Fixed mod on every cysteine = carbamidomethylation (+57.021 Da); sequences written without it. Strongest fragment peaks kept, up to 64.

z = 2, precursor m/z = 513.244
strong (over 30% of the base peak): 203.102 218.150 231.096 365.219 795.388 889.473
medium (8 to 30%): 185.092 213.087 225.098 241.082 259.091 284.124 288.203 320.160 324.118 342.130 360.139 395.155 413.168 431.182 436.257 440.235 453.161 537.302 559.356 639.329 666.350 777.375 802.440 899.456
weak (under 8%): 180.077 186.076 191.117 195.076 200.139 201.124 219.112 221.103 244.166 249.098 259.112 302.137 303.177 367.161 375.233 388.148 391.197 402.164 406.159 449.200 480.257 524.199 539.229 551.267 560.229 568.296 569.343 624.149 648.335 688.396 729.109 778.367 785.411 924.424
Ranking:
- TEEETAFAK - 99%
Modifications: none | Calculated mass: 1024.4713 Da | Intensity explained: 62% | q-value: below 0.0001 | Species: Leishmania mexicana | Precursor neutral mass: 1024.473 Da | Order not shown by the fragments: A8-K9
Annotation: 203.10 a2+; 365.22 y3+; 218.15 y2+; 231.10 b2+; 795.39 y7+; 342.13 b3-H2O+; 537.30 y5+; 666.35 y6+; 436.26 y4+; 213.09 b2-H2O+; 360.14 b3+; 241.08 EE-H2O internal; 284.12 ETA-H2O internal; 320.16 TAF internal; 777.38 y7-H2O+; 259.09 EE internal; 302.14 ETA internal; 648.34 y6-H2O+; 219.11 AF internal; 200.14 y2-H2O+; 924.42 y8+; 191.12 AF-CO internal; 391.20 TAFA internal; 778.37 y7-NH3+; 449.20 ETAF internal; 201.12 y2-NH3+
Further peaks fit a co-eluting peptide: HSNEAISLR, charge 2, m/z 513.77; its peaks: 225.10 b2+; 288.20 y2+; 375.23 y3+; 559.36 y5+; 688.40 y6+; 802.44 y7+; 889.47 y8+

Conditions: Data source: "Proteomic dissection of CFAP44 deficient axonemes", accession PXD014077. The biological material was derived from Leishmania mexicana MHOM/GT/2001/U1103. Experimental condition: strain: MHOM/GT/2001/U1103 Cas9 T7; material: flagellar skeletons (axonemes) of promastigotes; genotype: parental (Cas9 T7); extract: detergent- and salt-insoluble flagellar skeleton fraction. The protease here was trypsin. For these measurements the instrument was Q Exactive and fragmentation was done by HCD.